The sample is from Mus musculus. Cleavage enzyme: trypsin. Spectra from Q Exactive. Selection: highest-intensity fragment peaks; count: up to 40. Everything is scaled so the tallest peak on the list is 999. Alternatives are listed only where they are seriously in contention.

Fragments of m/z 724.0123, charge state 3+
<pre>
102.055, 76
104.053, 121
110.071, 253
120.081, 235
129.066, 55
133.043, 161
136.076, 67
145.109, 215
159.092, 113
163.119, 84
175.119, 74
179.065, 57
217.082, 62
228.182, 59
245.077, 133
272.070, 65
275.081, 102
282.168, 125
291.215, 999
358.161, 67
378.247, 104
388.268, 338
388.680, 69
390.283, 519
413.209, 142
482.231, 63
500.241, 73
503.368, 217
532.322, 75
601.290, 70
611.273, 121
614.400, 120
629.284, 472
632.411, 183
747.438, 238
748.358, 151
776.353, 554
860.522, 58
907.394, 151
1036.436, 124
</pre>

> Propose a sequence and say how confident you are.
(itraq4)-HMSEFMEC(cam)NLDELVK(itraq4)
Assignment confidence: 0.99

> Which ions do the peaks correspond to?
[(291.215, "y1"), (776.353, "b5"), (390.283, "y2"), (629.284, "b4"), (110.071, "H immonium"), (747.438, "y5"), (120.081, "F immonium"), (503.368, "y3"), (145.109, "tag ion"), (632.411, "y4"), (133.043, "C(cam) immonium"), (907.394, "b6"), (748.358, "a5"), (413.209, "b2"), (245.077, "DE internal"), (282.168, "b1"), (1036.436, "b7"), (611.273, "b4-18"), (104.053, "M immonium"), (614.400, "y4-18"), (275.081, "C(cam)N internal"), (102.055, "E immonium"), (500.241, "b3"), (601.290, "a4"), (388.680, "b5(2+)"), (358.161, "LDE internal"), (482.231, "b3-18"), (217.082, "SE internal"), (860.522, "y6")]

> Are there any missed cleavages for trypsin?
No, none.